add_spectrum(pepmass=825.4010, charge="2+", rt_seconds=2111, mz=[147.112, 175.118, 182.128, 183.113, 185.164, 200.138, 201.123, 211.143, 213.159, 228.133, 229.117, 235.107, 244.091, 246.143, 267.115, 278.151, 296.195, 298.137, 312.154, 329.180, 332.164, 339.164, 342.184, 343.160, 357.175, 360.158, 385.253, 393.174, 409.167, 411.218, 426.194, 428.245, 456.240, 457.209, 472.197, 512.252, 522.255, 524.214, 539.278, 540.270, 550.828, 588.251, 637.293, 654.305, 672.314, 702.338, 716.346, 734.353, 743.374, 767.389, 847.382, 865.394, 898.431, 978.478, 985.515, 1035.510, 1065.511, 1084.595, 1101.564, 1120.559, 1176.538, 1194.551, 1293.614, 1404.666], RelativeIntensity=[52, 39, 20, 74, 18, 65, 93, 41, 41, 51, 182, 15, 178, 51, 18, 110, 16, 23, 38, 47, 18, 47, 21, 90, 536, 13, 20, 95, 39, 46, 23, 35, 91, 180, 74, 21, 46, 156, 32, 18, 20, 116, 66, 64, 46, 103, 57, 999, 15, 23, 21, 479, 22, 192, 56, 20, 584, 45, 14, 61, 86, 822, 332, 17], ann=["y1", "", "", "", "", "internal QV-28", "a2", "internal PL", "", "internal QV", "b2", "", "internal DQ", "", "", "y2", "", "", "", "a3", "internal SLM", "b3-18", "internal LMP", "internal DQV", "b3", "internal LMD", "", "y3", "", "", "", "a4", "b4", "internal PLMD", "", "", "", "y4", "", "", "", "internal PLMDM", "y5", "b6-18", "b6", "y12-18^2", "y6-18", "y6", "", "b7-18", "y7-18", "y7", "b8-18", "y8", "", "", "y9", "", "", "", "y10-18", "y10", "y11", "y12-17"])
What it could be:
  IDQVESLMPLMDMK - 0.99
Modified residues: none | Elemental formula: C70H120N16O23S3 | Monoisotopic mass: 1648.7874 Da | Cleavages seen: 12 of 13 | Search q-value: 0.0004 | Order not fixed by the main ion series: I1-D2

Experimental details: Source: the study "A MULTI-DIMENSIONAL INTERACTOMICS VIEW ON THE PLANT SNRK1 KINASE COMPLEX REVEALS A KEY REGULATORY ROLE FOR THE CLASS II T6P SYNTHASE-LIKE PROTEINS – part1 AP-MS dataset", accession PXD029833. Origin (species): Arabidopsis thaliana. The protein sample was treated with trypsin for digestion.